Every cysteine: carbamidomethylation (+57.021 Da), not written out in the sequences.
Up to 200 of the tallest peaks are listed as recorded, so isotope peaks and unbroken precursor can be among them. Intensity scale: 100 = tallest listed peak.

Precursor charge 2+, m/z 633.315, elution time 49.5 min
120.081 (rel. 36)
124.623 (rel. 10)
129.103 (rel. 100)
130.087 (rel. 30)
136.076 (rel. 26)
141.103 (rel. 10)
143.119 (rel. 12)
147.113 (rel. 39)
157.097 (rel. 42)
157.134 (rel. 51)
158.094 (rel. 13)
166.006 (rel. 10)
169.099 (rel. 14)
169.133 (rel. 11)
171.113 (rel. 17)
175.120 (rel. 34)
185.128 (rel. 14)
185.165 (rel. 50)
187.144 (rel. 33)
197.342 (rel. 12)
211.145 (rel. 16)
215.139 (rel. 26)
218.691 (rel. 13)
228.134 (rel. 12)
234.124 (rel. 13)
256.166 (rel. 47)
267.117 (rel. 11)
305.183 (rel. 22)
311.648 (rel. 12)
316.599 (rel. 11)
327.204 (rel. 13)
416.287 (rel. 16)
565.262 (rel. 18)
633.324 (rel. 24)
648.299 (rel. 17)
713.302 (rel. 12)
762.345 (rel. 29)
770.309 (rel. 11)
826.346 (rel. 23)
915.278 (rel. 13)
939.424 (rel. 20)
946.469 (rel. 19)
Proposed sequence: GVVAINM[+15.9949]MEGTK
Reliability: 0.95
Alternative assignments: GVVAINMM[+15.9949]EGTK (0.05)
Too few site-determining ions to place the modification firmly.
Molecular formula: C52H92N14O18S2; Backbone bonds with an ion: 7 of 11; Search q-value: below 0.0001; Organism: Proteus mirabilis; Residues whose order the peaks leave open: G1-V2, N6-M7, M8-E9, G10-T11
Matched peaks (first sequence): 129.10: a2; 130.09: y1-NH3; 147.11: y1; 157.10: b2; 256.17: b3; 305.18: y3; 327.20: b4; 565.26: y5; 648.30: y6-CH4SO; 762.35: y7-CH4SO; 826.35: y7; 939.42: y8; 946.47: y9-CH4SO

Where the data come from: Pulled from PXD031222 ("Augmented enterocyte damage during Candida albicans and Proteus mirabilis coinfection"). The study's record names Candida albicans and Proteus mirabilis HI4320. Recorded for this sample: strain: HI4320; medium: KBM cell culture medium; treatment: none (unconditioned medium); time: 5 h. Cleavage enzyme: trypsin. Acquired on Q Exactive HF.